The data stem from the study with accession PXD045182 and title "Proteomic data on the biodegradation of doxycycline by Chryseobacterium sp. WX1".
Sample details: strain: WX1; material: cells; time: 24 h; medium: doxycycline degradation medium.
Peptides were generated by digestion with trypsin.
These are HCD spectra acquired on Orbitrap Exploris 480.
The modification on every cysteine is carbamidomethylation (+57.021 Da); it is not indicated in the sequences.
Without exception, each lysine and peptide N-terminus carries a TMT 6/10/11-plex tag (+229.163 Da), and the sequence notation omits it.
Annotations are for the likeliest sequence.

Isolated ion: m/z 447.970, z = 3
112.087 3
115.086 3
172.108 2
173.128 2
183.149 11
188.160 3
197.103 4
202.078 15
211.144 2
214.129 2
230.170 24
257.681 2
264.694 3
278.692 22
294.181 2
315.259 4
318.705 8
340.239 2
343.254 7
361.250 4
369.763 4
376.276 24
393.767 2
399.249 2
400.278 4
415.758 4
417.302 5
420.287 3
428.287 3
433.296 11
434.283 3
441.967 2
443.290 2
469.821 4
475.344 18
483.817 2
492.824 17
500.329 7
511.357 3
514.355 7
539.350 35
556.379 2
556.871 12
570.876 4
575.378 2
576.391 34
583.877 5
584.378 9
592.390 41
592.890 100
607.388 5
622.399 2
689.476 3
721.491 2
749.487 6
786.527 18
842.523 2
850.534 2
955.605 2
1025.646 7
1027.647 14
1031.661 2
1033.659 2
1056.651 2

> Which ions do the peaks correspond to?
376.28 is y1 +K, 475.34 is y2 +V, 576.39 is y3 +T, 689.48 is y4 +I, 786.53 is y5 +P, 393.77 is y5^2, 500.33 is y7^2 +GR, 343.25 is b1 +I, 400.28 is b2 +G, 556.38 is b3 +R, 278.69 is b3^2, 434.28 is b6^2 +PIT, 483.82 is b7^2 +V, 539.35 is b3-NH3, 318.71 is b4-NH3^2, 749.49 is b5-NH3, 850.53 is b6-NH3, 315.26 is a1, 441.97 is p-H2O^3, 112.09 is imm(R-NH3), 230.17 is intact tag

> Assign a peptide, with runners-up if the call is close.
1) IGRPITVK	99%

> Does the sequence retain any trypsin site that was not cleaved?
Count: 0.

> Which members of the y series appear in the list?
y1, y2, y3, y4, y5 and y7.